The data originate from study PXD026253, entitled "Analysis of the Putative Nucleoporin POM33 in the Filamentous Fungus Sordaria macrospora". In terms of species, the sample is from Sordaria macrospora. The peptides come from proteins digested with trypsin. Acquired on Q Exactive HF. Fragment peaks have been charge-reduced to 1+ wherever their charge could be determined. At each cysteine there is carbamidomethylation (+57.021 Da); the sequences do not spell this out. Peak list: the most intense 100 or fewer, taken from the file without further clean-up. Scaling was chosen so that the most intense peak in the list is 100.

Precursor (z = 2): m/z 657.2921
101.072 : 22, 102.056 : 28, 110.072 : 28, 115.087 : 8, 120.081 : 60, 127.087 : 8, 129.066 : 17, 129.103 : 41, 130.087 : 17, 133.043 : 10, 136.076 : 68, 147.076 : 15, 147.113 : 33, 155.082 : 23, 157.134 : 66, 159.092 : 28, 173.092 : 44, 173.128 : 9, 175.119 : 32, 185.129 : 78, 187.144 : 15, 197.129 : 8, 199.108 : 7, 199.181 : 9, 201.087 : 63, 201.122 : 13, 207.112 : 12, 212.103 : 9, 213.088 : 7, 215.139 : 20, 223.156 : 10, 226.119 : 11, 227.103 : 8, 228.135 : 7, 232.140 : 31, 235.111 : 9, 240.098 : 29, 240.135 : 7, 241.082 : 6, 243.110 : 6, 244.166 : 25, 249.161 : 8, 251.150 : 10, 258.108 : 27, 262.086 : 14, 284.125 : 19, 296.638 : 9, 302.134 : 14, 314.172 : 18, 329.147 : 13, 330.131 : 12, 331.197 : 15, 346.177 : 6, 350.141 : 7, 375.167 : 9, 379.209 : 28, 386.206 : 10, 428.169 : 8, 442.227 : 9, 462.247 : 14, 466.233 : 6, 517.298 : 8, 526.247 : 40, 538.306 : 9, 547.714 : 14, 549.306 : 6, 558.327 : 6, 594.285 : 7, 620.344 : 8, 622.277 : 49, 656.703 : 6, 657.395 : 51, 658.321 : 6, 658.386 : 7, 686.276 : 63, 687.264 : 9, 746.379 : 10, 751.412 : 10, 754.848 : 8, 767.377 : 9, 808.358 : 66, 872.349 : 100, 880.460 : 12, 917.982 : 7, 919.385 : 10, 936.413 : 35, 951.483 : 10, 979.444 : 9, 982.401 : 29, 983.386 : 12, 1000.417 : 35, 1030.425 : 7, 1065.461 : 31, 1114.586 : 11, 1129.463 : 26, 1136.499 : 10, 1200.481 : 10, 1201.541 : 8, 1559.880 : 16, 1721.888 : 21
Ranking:
* LAEQWCM[+15.9949]FGR (prob. 99%)
Mods: oxidation on M7
Formula: C57H84N16O16S2
Theoretical neutral mass: 1312.5693 Da
Error: +0.3 ppm
Explained intensity: 46%
Bonds covered: 9 of 9
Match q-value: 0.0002
Source protein: Proline--tRNA ligase (SMACR_01158, A0A8S8ZFQ8)
Taxon: Sordaria macrospora
Order not shown by the fragments: none
Assigned peaks:
mz,ion
101.072,immonium Q
102.056,immonium E
120.081,immonium F
133.043,immonium C(cam)
157.134,a2
159.092,immonium W
175.119,y1
185.129,b2
232.140,y2
314.172,b3
329.147,int. AEQ
379.209,y3
428.169,y6-NH3^2
442.227,b4
462.247,y4-CH4SO
526.247,y4
622.277,y5-CH4SO
686.276,y5
808.358,y6-CH4SO
872.349,y6
936.413,y7-CH4SO
983.386,y7-NH3
1000.417,y7
1065.461,y8-CH4SO
1129.463,y8
1136.499,y9-CH4SO
1200.481,y9